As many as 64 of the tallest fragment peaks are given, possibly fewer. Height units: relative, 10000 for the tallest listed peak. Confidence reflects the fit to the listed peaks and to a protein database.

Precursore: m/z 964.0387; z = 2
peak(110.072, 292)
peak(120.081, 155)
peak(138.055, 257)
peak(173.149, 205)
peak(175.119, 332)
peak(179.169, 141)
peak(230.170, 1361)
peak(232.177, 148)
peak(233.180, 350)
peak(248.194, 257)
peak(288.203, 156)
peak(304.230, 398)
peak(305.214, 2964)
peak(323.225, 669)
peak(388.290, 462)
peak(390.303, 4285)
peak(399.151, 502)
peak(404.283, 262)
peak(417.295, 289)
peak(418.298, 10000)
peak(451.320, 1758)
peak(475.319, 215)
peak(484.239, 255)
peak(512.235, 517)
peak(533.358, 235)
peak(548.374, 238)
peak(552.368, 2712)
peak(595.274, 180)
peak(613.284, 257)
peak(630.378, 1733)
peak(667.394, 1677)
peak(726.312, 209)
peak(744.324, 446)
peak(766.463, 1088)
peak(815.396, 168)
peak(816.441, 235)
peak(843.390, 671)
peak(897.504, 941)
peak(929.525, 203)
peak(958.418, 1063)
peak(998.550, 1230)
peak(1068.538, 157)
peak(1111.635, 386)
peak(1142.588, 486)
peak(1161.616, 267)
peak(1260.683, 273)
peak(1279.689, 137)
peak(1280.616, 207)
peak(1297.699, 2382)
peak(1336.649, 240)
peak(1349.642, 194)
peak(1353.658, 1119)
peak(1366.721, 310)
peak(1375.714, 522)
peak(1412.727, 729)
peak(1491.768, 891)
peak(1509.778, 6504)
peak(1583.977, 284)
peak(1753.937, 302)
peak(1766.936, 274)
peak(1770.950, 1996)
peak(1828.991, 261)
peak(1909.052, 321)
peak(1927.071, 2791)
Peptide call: (+304.21)-IPN(+0.98)GEITMVDTK(+304.21)
Estimated confidence: 99%
Modifications: a TMTpro tag on the N-terminus, deamidation on N3 and a TMTpro tag on K12; Precursor mass error: -0.0 ppm; Bonds covered: 10 of 11; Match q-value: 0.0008; Precursor neutral mass: 1926.063 Da; Stretches of unproven order: G4-E5
Peaks accounted for: intact tag (305.214) | a1 (390.303) | internal-PN(+0.98)GE (399.151) | b1 (418.298) | y1 (451.320) | internal-PN(+0.98)GEI (512.235) | y2 (552.368) | internal-PN(+0.98)GEIT (613.284) | b3 (630.378) | y3 (667.394) | y4 (766.463) | b5 (816.441) | y5 (897.504) | b6 (929.525) | y6 (998.550) | y7 (1111.635) | b8 (1161.616) | b9 (1260.683) | y9-18 (1279.689) | y9 (1297.699) | b10 (1375.714) | y10 (1412.727) | y11-18 (1491.768) | y11 (1509.778) | parent (1927.071)

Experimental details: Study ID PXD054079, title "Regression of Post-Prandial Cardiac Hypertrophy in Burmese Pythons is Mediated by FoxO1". Species of origin: Python bivittatus. Conditions of this sample: material: heart ventricle tissue; mixed: pooled feeding timepoints (TMT multiplex). Protein digestion was performed with trypsin. The instrument was Q Exactive HF-X. Where isotope peaks gave a fragment's charge, it was converted to its singly charged m/z.